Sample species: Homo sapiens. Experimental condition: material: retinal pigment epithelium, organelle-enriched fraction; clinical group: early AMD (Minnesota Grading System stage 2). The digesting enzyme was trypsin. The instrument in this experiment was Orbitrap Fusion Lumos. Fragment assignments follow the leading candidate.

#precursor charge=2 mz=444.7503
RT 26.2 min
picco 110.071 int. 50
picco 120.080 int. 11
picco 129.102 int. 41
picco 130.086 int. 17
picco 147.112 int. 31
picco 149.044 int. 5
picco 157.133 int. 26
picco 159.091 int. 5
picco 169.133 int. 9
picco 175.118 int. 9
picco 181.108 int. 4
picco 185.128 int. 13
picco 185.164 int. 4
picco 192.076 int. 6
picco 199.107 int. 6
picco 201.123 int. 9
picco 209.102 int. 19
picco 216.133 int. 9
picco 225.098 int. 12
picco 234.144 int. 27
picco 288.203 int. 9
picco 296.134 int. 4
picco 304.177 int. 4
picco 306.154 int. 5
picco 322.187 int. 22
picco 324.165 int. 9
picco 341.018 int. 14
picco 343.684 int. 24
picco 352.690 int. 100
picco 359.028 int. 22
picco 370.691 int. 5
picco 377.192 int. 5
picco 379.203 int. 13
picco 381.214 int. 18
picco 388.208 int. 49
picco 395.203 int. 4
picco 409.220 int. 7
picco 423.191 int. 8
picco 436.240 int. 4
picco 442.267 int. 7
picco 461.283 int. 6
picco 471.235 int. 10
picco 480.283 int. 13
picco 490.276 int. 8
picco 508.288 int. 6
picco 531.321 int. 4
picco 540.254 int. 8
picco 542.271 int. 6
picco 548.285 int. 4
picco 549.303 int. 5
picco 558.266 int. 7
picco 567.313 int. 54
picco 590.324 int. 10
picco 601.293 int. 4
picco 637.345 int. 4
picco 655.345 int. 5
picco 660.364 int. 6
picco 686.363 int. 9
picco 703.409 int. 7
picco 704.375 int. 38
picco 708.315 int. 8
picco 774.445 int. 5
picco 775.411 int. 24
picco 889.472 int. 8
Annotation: y6^2 at 352.690, y5 at 567.313, immonium H at 110.071, y7^2 at 388.208, y1-18 at 129.102, y6 at 704.375, y1 at 147.112, y2 at 234.144, a2 at 157.133, y6-18^2 at 343.684, y7 at 775.411, b3 at 322.187, internal AH at 209.102, y3 at 381.214, y1-17 at 130.086, y7-18^2 at 379.203, b2 at 185.128, y4 at 480.283, internal HS at 225.098, immonium F at 120.080, internal HSVF at 471.235, y2-18 at 216.133, internal HSV at 324.165, y6-18 at 686.363, b5-18 at 490.276, b4 at 409.220, b5 at 508.288, y5-18 at 549.303, internal HSV-18 at 306.154, b3-18 at 304.177, parent-17^2 at 436.240, internal AHSV at 395.203, internal AH-28 at 181.108, internal AHS at 296.134, b6-18 at 637.345
Shortlist: {"IAHSVFSK": 0.99}
Precursor error: -0.5 ppm; Taxon: Homo sapiens